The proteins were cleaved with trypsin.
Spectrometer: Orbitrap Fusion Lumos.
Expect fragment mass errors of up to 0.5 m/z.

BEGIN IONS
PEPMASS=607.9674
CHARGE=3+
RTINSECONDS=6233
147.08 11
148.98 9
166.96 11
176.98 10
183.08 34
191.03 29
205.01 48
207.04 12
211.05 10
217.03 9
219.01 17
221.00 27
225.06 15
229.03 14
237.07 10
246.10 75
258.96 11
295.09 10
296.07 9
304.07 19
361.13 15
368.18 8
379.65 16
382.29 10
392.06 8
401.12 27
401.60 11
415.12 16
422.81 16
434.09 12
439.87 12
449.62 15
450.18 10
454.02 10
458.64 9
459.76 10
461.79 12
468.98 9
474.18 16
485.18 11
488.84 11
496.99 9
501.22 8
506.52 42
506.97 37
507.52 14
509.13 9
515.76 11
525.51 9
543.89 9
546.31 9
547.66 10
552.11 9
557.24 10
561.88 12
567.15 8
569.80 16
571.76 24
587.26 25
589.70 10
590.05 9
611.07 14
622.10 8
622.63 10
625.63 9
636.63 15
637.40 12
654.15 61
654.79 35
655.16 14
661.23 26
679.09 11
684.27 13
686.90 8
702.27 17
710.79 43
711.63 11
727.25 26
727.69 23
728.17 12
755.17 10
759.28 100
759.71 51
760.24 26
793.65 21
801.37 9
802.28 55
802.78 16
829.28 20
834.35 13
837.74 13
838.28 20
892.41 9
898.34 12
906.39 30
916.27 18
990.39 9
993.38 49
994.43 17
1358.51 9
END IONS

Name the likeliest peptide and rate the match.
FADGRNPASFGDLIDAR
Estimated confidence: secure, 99%
Close rivals: none found

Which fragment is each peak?
191.03 [a2], 219.01 [b2], 229.03 [y2-NH3], 246.10 [y2], 361.13 [y3], 379.65 [b7++], 415.12 [b8++], 458.64 [b9++], 474.18 [y4], 587.26 [y5], 661.23 [b6], 684.27 [y6-H2O], 702.27 [y6], 759.28 [y7], 802.28 [y15++], 829.28 [b8], 837.74 [y16++], 898.34 [b9-H2O], 906.39 [y8], 916.27 [b9], 993.38 [y9], 994.43 [y9 isotope]

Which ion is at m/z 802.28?
m/z 802.28 is y15++: the last 15 residues (DGRNPASFGDLIDAR), charge 2+.